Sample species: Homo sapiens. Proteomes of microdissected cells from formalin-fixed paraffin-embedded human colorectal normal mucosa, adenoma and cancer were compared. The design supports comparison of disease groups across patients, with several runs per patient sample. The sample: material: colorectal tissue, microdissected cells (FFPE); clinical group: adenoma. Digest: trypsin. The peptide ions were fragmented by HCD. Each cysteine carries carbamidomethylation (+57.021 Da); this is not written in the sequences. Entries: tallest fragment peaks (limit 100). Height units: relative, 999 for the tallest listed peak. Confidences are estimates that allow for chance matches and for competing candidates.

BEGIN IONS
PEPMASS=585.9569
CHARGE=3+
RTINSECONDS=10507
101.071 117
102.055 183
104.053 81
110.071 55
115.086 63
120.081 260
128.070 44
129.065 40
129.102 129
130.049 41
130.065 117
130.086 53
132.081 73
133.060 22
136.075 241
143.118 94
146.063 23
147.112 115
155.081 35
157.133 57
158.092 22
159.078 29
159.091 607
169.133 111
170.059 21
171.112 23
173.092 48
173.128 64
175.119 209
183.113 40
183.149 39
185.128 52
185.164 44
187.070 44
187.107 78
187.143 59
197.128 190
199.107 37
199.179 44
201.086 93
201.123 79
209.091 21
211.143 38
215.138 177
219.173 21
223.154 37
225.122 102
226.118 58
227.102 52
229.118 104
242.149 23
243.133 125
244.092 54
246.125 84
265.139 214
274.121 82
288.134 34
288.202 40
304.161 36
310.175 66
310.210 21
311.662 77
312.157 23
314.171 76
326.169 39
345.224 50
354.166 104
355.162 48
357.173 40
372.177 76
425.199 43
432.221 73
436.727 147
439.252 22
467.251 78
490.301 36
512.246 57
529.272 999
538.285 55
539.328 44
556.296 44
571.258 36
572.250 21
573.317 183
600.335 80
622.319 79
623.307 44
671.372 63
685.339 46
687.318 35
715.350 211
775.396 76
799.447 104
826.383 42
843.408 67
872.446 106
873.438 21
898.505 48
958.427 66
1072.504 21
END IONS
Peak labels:
mz,ion
175.119,y1 +R
304.161,y2 +E
432.221,y3 +Q
529.272,y4 +P
265.139,y4 2+
715.350,y5 +W
843.408,y6 +Q
958.427,y7 +D
243.133,b2 +EL
372.177,b3 +E
556.296,b5 +LA
685.339,b6 +E
158.092,y1-NH3
512.246,y4-NH3
826.383,y6-NH3
225.122,b2-H2O
354.166,b3-H2O
467.251,b4-H2O
538.285,b5-H2O
102.055,a1
215.138,a2
157.133,internal LA-CO
173.092,internal AE-CO
185.128,internal LA
201.086,internal AE
201.123,internal LD-CO
226.118,internal PQ
229.118,internal LD
244.092,internal DQ
314.171,internal ELA
355.162,internal PQE
101.071,imm. Q
159.091,imm. W
Candidate peptides:
1) ELELAELDQWPQER, probability 99%
Modified residues: none; Formula: C77H118N20O27; Theoretical neutral mass: 1754.8475 Da; Intensity explained: 51%; Backbone bonds with an ion: 11 of 13; Protein: Piezo-type mechanosensitive ion channel component 1 (PIEZO1, Q92508); Position in protein: 352-365; Order taken from the database: E1-L2, L4-A5